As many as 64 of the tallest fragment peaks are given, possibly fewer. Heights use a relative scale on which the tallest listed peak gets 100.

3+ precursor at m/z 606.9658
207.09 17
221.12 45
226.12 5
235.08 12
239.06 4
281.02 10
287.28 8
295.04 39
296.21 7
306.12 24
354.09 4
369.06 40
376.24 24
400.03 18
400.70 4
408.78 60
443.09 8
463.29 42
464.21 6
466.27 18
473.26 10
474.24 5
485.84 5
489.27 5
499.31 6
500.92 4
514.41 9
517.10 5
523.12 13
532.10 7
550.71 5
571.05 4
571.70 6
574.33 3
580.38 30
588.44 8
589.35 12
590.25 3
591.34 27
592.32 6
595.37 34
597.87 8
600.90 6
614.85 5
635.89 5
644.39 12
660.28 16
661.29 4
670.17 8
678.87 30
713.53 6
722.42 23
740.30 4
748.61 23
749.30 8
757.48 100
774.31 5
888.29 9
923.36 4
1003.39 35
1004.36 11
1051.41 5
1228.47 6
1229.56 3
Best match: YAAPEQNNDPQQSK(+229.16)
Confidence: 99%
Mods: a TMT 6/10/11-plex tag on K14; Calculated mass: 1817.8747 Da; Error: +0.5 ppm; Share of listed intensity explained: 60%; Source protein: WD repeat-containing protein 36 (WDR36, Q8NI36); Position in protein: 745-758; Organism: Homo sapiens; Neutral mass: 1817.876 Da; Residues whose order the peaks leave open: Y1-A2, P4-E5
Fragment annotation: 757.48 -> y11 2+ | 408.78 -> y5 2+ | 463.29 -> y2 | 1003.39 -> b9 | 580.38 -> y8 2+ | 678.87 -> b12 2+ | 591.34 -> y3 | 376.24 -> y1 | 306.12 -> b3 | 722.42 -> b13 2+ | 466.27 -> y6 2+ | 207.09 -> a2 | 660.28 -> b6 | 523.12 -> y7 2+ | 235.08 -> b2 | 644.39 -> y9 2+ | 1004.36 -> b9 isotope | 514.41 -> y7-H2O 2+ | 888.29 -> b8 | 532.10 -> b5 | 464.21 -> y2 isotope | 1228.47 -> b11 | 592.32 -> y3 isotope | 774.31 -> b7 | 614.85 -> b11 2+ | 550.71 -> b10 2+ | 661.29 -> b6 isotope | 1229.56 -> b11 isotope | 574.33 -> y3-NH3

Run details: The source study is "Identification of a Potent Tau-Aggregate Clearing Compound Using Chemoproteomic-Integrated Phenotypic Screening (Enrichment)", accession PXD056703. Species sampled: Homo sapiens. Sample conditions: strain: SH-SY5Y; material: cell lysate; extract: streptavidin enrichment of probe-labelled proteins. Digested with trypsin. Precursors were fragmented using CID; instrument: Orbitrap Fusion Lumos. Low-resolution MS/MS; allow 0.5 m/z on fragment masses.